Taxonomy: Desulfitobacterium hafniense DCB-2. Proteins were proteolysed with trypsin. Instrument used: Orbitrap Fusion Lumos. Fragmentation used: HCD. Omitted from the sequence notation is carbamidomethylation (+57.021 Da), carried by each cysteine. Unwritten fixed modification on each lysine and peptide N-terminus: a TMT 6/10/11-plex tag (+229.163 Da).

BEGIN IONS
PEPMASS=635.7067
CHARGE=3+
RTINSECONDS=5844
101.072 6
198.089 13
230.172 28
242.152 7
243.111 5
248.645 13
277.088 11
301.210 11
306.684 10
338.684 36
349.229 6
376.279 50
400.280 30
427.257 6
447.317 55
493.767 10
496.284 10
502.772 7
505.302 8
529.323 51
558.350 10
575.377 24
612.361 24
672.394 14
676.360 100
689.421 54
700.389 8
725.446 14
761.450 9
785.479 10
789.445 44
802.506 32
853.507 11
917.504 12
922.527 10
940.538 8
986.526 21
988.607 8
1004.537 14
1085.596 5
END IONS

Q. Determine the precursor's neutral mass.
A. 1904.098 Da. Working: subtract the proton mass 1.00728 from the m/z, then multiply by 3.

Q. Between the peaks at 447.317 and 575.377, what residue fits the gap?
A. The two peaks differ by 128.060; this matches glutamine (Q), residue mass 128.059.

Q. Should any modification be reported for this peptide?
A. Yes. Modification list: oxidation on M4.

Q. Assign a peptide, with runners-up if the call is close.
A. AVEM[+15.9949]LQSVINQAK
Chance of being right: 99%

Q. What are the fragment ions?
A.
101.072: imm Q
230.172: cleaved tag
242.152: int LQ
243.111: int NQ
277.088: int EM[+15.9949]
301.210: b1
376.279: y1
400.280: b2
447.317: y2
529.323: b3
558.350: y3-NH3
575.377: y3
612.361: b4-CH4SO
672.394: y4-NH3
676.360: b4
689.421: y4
725.446: b5-CH4SO
761.450: a5
785.479: y5-NH3
789.445: b5
802.506: y5
853.507: b6-CH4SO
917.504: b6
940.538: b7-CH4SO
986.526: b7-H2O
988.607: y7
1004.537: b7
1085.596: b8-H2O